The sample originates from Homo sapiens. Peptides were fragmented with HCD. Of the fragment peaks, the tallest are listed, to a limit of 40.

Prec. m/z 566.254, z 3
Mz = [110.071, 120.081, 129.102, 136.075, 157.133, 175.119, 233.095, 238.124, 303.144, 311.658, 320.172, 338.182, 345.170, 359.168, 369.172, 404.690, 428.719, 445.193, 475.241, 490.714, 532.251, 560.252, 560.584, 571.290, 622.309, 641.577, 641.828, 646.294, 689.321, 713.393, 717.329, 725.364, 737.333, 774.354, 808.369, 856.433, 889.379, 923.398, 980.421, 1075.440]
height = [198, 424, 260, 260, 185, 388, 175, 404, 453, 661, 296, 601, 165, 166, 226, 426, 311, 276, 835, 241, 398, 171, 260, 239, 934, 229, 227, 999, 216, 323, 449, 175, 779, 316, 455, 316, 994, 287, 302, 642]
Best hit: YRPDGGAGDADFHYR
Confidence: almost certain
Other possibilities: none found
Chemical formula: C74H101N23O24 | Theoretical neutral mass: 1695.7390 Da | Share of listed intensity explained: 82% | Bonds covered: 11 of 14 | Protein match: Chloride channel CLIC-like protein 1 (CLCC1, Q96S66) | Residues: 387-401 | Measured neutral mass: 1695.740 Da | Residues the ladder does not order: Y1-R2, P3-D4
Fragment ions: 646.294 is b6 | 889.379 is b9 | 622.309 is y4 | 475.241 is y3 | 737.333 is y5 | 311.658 is y4^2 | 1075.440 is b11 | 338.182 is y2 | 808.369 is y6 | 303.144 is b2-NH3 | 717.329 is b7 | 404.690 is y6^2 | 120.081 is imm. F | 238.124 is y3^2 | 532.251 is b4 | 175.119 is y1 | 774.354 is b8 | 980.421 is y8 | 320.172 is b2 | 923.398 is y7 | 445.193 is b9^2 | 136.075 is imm. Y | 560.584 is p-H2O^3 M+1 | 490.714 is y8^2 | 369.172 is y5^2 | 110.071 is imm. H | 560.252 is p-H2O^3 | 359.168 is b7^2